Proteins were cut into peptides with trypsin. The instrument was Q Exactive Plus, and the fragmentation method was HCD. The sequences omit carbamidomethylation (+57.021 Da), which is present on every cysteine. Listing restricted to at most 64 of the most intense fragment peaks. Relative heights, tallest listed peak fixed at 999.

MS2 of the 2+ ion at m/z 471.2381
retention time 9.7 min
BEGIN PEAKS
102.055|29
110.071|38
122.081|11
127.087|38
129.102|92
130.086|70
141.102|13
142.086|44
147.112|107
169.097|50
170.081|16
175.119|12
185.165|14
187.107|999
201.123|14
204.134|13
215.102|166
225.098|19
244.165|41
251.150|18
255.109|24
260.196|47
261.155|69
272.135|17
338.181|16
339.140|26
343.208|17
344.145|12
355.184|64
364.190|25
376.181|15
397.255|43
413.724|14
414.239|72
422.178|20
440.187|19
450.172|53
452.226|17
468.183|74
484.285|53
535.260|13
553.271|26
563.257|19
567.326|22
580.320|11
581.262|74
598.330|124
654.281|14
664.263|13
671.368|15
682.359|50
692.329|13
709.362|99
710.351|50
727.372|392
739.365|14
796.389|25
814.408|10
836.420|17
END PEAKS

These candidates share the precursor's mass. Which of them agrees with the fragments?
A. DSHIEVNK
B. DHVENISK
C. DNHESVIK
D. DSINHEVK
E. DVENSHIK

The answer is DVENSHIK, option E. Count of matched b and y ions: 3 for A, 2 for B, 3 for C, 2 for D and 10 for E.

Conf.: firm
Peak assignments: 102.055 = Imm-E, 110.071 = Imm-H, 129.102 = y1-H2O, 130.086 = y1-NH3, 147.112 = y1, 187.107 = a2, 215.102 = b2, 225.098 = int SH, 251.150 = int HI, 260.196 = y2, 338.181 = int SHI, 339.140 = int NSH, 344.145 = b3, 355.184 = y6-H2O++, 364.190 = y6++, 397.255 = y3, 413.724 = y7++, 452.226 = int NSHI, 468.183 = int ENSH, 484.285 = y4, 580.320 = y5-H2O, 598.330 = y5, 664.263 = b6-H2O, 709.362 = y6-H2O, 710.351 = y6-NH3, 727.372 = y6
Probably co-isolated: DRPVVDGGK [z=2] - 204.134 = y2, 261.155 = y3, 272.135 = b2, 376.181 = y4, 567.326 = b5, 671.368 = y7, 796.389 = b8